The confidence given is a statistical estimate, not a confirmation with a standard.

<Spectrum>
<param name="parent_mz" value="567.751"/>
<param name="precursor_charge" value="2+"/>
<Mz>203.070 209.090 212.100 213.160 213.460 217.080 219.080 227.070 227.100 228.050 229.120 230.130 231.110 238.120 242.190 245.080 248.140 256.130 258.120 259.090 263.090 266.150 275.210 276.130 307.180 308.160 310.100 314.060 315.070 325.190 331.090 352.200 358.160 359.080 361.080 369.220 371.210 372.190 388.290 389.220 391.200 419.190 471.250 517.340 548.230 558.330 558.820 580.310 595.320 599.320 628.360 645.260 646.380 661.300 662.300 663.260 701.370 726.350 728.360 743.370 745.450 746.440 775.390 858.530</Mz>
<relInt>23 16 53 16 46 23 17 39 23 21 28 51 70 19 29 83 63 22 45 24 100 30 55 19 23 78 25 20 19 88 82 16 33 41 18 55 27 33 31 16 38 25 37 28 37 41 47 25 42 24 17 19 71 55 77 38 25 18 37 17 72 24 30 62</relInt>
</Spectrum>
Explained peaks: 263.090 (y2); 212.100 (b2); 325.190 (b3); 580.310 (b6); 743.370 (b7); 245.080 (y2-H2O); 307.180 (b3-H2O); 308.160 (b3-NH3); 726.350 (b7-NH3)
Putative peptide: NPLPTGYEDE - secure
Modifications: none
Formula: C49H71N11O20
Share of listed intensity explained: 20%
Bonds covered: 5 of 9
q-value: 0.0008
Protein: Cytochrome c oxidase subunit 6A1, mitochondrial (Cox6a1, P10818)
Position in protein: 102-111
Taxon: Rattus norvegicus
Neutral mass: 1133.487 Da
Specificity: one end was not made by the enzyme

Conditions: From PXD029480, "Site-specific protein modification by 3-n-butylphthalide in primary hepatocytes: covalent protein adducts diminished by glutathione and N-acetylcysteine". Organism of origin: Rattus norvegicus. The digestion used trypsin. The mass spectrometer was Q Exactive HF-X.